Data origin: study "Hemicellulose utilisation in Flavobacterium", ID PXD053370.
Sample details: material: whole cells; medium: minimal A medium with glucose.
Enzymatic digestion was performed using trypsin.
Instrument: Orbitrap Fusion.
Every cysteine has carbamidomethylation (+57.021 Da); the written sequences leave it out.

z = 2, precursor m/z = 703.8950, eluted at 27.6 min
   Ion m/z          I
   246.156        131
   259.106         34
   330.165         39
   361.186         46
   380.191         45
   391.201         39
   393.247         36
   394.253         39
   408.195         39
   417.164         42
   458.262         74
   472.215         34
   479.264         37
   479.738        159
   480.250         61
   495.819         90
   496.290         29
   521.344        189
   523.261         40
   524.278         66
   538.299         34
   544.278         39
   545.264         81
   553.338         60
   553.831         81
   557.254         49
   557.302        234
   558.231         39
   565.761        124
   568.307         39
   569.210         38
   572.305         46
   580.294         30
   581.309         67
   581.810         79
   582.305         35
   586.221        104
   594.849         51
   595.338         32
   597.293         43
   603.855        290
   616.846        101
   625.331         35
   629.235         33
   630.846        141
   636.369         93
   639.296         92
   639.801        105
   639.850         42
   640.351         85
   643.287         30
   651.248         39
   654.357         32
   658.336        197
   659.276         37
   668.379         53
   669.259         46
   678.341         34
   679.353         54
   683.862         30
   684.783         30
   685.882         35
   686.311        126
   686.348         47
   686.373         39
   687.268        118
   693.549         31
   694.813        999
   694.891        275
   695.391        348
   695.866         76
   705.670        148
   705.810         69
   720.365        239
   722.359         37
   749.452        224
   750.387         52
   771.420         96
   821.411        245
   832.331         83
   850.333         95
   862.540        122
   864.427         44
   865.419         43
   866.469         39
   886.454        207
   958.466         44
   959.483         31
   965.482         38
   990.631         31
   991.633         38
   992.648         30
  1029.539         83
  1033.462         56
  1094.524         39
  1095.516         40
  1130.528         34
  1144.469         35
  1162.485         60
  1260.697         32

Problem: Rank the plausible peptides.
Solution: AETDKIIDKFVK
Posterior probability: 99%
Competing matches: none close

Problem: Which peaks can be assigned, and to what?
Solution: y3+ +FVK at 393.25 | y4+ +K at 521.34 | y5+ +D at 636.37 | y6+ +I at 749.45 | y7+ +I at 862.54 | y8+ +K at 990.63 | y8++ at 495.82 | y9++ +D at 553.34 | y10++ +T at 603.86 | y11++ +E at 668.38 | b4+ at 417.16 | b5+ +K at 545.26 | b6+ +I at 658.34 | b7+ +I at 771.42 | b8+ +D at 886.45 | b10++ +KF at 581.31 | b11+ +V at 1260.70 | b11++ at 630.85 | y10-H2O++ at 594.85 | y10-NH3++ at 595.34 | b10-H2O++ at 572.31 | precursor-H2O++ at 694.89 | precursor-NH3++ at 695.39 | internal TDKI at 458.26 | b10++ isotope at 581.81 | y8+ isotope at 991.63

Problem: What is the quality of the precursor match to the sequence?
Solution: The m/z should be 703.8981 in theory, so the error is -4.4 ppm.

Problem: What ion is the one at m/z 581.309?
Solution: The ion observed at m/z 581.309 is b10++. It represents the first 10 residues (AETDKIIDKF), charge 2+.

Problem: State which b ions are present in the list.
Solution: b4, b5, b6, b7, b8, b10 and b11.

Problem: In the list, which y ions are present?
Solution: y3, y4, y5, y6, y7, y8, y9, y10 and y11.